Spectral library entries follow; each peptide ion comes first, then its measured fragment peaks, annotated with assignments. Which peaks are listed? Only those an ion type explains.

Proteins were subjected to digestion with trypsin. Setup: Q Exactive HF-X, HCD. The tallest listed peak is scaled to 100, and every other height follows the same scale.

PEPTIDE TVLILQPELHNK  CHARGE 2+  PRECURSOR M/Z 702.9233
101.0725	14	imm Q
110.0732	13	imm H
129.1039	16	y1-H2O
147.1141	13	y1
173.1306	79	a2
201.1258	99	b2
261.1593	9	y2
314.2113	95	b3
398.2234	17	y3
399.3026	8	a4
427.2975	34	b4
511.3073	9	y4
602.8640	15	y10^2
720.3698	8	y6-NH3
737.4036	100	y6
847.4588	15	y7-H2O
848.4370	31	y7-NH3
865.4618	14	y7
978.5461	60	y8
1091.6368	31	y9
1204.7313	18	y10
Posterior probability: 0.99